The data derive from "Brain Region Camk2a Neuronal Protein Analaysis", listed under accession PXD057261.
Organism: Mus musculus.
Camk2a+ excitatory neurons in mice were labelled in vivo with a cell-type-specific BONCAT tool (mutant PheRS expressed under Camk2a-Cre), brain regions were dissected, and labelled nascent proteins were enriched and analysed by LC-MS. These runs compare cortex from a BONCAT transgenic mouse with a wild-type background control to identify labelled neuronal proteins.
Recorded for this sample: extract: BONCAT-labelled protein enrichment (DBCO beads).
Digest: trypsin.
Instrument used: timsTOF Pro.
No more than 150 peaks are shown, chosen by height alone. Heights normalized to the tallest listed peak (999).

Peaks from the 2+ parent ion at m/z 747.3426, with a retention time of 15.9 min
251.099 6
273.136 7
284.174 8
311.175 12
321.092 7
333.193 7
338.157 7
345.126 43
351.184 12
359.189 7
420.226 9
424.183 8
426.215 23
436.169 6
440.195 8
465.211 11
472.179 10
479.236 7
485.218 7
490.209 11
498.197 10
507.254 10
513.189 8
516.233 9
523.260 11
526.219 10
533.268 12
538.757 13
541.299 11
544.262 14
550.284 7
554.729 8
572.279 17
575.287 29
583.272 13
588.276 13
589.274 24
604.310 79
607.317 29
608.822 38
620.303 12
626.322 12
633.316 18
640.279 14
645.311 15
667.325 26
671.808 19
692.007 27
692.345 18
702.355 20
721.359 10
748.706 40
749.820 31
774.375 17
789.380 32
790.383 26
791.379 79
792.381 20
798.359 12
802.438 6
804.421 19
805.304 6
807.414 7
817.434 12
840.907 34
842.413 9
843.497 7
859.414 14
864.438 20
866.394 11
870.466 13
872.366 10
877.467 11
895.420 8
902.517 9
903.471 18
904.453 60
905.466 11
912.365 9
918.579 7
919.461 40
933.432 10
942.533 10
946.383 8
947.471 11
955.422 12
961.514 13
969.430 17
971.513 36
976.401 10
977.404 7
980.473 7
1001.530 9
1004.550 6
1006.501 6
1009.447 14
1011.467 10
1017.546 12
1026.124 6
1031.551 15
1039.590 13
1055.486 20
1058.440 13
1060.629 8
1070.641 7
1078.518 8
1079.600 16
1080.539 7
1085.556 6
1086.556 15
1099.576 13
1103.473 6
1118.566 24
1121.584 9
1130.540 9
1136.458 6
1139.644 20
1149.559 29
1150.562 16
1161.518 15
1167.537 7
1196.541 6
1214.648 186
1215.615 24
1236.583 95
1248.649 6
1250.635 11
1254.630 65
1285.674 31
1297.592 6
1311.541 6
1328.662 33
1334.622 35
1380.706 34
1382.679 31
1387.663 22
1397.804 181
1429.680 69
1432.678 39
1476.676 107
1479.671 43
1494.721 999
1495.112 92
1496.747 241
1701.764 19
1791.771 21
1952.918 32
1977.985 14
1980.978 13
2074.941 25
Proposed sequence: C[Carbamidomethyl]PSPTM[Oxidation]SLPSSWK
Confidence: strong, 90%
Molecular formula: C64H100N16O21S2
Calculated monoisotopic mass: 1492.6690 Da
Precursor error: +1.1 ppm
Bond coverage: 8 of 12
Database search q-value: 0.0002
Measured neutral mass: 1492.671 Da
What each peak is:
333.193  y2
420.226  y3
507.254  y4
604.310  y5
804.421  y7
1149.559  y10
575.287  y10^2
1236.583  y11
667.325  y12^2
345.126  b3
933.432  y8-H2O
1085.556  y10-CH4SO
872.366  b8-H2O
969.430  b9-H2O
1150.562  y10 iso1